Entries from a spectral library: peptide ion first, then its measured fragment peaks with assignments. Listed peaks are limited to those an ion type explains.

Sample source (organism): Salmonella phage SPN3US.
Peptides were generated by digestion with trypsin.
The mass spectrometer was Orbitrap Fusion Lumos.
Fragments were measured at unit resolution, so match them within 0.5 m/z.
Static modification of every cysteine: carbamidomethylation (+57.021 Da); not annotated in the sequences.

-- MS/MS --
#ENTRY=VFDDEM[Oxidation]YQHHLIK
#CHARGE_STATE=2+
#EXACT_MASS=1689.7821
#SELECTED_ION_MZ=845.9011
Product m/z  rel. int.  annotation
110.12  28.7  immonium H
120.13  78.9  immonium F
129.11  35.3  y1-H2O
136.06  32.2  immonium Y
147.11  55.4  y1
219.11  100.0  a2
247.20  40.6  b2
260.25  38.5  y2
362.17  31.6  b3
373.33  31.0  y3
388.27  16.4  y6(2+)
477.23  22.6  b4
510.36  47.2  y4
647.44  49.4  y5
722.82  23.3  y11(2+)
836.93  30.0  precursor-H2O(2+)
938.66  29.0  y7
Conf.: almost certain

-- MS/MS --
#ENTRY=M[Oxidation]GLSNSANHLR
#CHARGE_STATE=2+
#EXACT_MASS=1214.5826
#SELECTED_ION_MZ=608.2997
Product m/z  rel. int.  annotation
110.16  100.0  immonium H
175.12  27.8  y1
187.14  24.0  b2-H2O
205.13  56.6  b2
288.27  14.7  y2
300.17  16.4  b3-H2O
318.18  67.4  b3
425.33  15.5  y3
539.33  21.4  y4
697.34  26.1  y6
811.34  15.9  y7
898.34  38.7  y8
Conf.: almost certain

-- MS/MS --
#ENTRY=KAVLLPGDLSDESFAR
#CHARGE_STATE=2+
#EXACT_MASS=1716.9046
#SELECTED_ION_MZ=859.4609
Product m/z  rel. int.  annotation
120.20  33.2  immonium F
175.09  55.6  y1
182.21  25.2  b2-H2O
183.13  47.9  b2-NH3
200.13  55.7  b2
228.16  40.8  y2-H2O
299.17  35.1  b3
412.26  43.7  b4
480.22  22.5  y4
525.33  52.4  b5
609.34  29.9  y5
795.38  20.9  y15(2+)
850.41  22.3  precursor-H2O(2+)
924.36  35.2  y8
1193.43  100.0  y11
Conf.: almost certain

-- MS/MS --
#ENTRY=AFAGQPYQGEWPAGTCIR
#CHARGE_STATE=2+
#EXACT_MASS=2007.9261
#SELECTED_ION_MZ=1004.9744
Product m/z  rel. int.  annotation
120.12  13.9  immonium F
135.99  14.1  immonium Y
159.13  8.0  immonium W
175.15  25.7  y1
191.12  26.7  a2
219.05  38.9  b2
272.18  41.8  b3-H2O
290.17  27.3  b3
347.19  8.5  b4
430.14  8.1  y3-H2O
447.19  9.0  a5
448.22  9.1  y3
475.17  11.2  b5
606.20  12.3  y5
677.49  12.6  y6
774.35  100.0  y7
960.41  27.4  y8
961.45  7.9  y8+i
1146.42  31.2  y10
1274.47  9.9  y11
1534.58  16.4  y13
Conf.: almost certain

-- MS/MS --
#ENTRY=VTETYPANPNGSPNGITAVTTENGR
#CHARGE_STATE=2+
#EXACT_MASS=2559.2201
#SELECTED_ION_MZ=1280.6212
Product m/z  rel. int.  annotation
136.01  10.8  immonium Y
175.12  25.2  y1
183.17  15.2  b2-H2O
201.21  26.8  b2
232.15  13.2  y2
312.21  19.2  b3-H2O
330.18  13.2  b3
346.24  49.9  y3
413.23  49.8  b4-H2O
431.16  31.4  b4
475.21  19.8  y4
558.28  23.1  y5-H2O
576.24  74.2  y5
594.21  20.2  b5
677.26  100.0  y6
678.26  14.0  y6+i
744.31  12.7  b7-H2O
776.34  39.2  y7
777.40  12.2  y7+i
834.03  14.8  y17-H2O(2+)
843.01  33.1  y17(2+)
847.40  35.6  y8
858.37  13.6  b8-H2O
899.88  12.2  y18(2+)
948.48  80.0  y9
984.00  37.0  y20(2+)
1061.59  12.8  y10
1118.55  19.8  y11
1329.61  60.4  y13
1684.77  27.2  y17
Conf.: almost certain